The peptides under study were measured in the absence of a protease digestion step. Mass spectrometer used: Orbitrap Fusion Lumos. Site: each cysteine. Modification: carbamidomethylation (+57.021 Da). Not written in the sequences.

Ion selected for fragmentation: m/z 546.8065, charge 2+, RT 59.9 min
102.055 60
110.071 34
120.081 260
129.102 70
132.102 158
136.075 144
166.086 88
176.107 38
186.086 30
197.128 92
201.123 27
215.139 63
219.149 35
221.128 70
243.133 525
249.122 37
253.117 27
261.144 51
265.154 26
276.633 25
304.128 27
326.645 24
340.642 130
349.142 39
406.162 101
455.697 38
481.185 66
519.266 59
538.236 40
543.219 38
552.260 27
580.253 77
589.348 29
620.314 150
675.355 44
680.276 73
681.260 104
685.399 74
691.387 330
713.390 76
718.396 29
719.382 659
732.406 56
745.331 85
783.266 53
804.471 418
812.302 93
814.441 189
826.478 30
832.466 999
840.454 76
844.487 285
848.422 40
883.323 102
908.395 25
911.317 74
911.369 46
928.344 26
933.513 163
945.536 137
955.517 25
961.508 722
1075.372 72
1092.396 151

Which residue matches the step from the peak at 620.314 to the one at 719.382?
The peaks are 99.068 apart, matching valine (V) with residue mass 99.068.

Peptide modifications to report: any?
No, there is none to report.

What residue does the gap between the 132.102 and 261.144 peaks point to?
A difference of 129.042 is observed; it matches glutamate (E), residue mass 129.043.

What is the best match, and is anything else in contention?
FTNRTVLEL
Reliability: 99%

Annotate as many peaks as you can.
{"832.466": "b7", "961.508": "b8", "719.382": "b6", "243.133": "y2-H2O", "804.471": "a7", "691.387": "a6", "844.487": "y7", "120.081": "imm. F", "933.513": "a8", "132.102": "y1", "620.314": "b5", "945.536": "y8", "221.128": "a2", "102.055": "imm. E", "519.266": "b4", "261.144": "y2", "249.122": "b2", "826.478": "y7-H2O", "201.123": "TV internal"}

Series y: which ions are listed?
y1, y2, y7 and y8.

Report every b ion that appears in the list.
b2, b4, b5, b6, b7 and b8.

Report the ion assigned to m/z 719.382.
Assignment for m/z 719.382: b6, i.e. the first 6 residues (FTNRTV), charge 1+.

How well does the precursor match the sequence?
The computed m/z is 546.8060; the error is therefore +0.9 ppm.